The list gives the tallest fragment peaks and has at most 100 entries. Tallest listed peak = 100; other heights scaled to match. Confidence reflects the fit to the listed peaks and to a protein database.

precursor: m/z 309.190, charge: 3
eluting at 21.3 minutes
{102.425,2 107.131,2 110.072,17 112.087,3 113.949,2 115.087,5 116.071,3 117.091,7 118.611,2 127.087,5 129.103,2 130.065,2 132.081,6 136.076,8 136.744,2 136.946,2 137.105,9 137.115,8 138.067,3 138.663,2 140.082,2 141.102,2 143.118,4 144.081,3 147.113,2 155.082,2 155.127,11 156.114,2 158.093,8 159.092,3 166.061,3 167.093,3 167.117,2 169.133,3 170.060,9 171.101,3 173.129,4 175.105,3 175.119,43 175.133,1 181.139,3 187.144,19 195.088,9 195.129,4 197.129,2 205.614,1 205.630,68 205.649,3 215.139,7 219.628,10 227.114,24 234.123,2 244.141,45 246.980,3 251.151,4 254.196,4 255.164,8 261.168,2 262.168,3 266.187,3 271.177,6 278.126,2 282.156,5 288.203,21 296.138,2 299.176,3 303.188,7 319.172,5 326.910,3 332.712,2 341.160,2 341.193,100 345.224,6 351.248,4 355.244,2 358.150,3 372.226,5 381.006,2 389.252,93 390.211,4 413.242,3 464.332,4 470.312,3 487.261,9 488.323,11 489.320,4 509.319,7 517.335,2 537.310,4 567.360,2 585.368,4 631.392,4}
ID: SRPPVTLR
Confidence in the match: high, 99%
Theoretical neutral mass: 924.5505 Da | Share of listed intensity explained: 57% | Observed mass: 924.548 Da | Peptide ends: one end was not made by the enzyme | Stretches of unproven order: S1-R2
Peak labels: 112.087 = Imm-R-NH3; 158.093 = y1-NH3; 169.133 = PV-CO internal; 171.101 = b3(2+); 175.119 = y1; 187.144 = TL-CO internal; 195.129 = y3(2+); 197.129 = PV internal; 215.139 = TL internal; 219.628 = b4(2+); 227.114 = b2-NH3; 244.141 = b2; 271.177 = y2-NH3; 288.203 = y2; 303.188 = precursor-H2O(3+); 332.712 = y6-H2O(2+); 341.193 = b3; 372.226 = y3-NH3; 389.252 = y3; 470.312 = y4-H2O; 488.323 = y4; 509.319 = a5; 537.310 = b5; 567.360 = y5-H2O; 585.368 = y5

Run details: The material is from Homo sapiens. Recorded for this sample: strain: SNU-1; material: cells; health: stomach cancer; fraction: fraction 7. Proteins were subjected to digestion with trypsin. MS instrument: Q Exactive | fragmentation: HCD.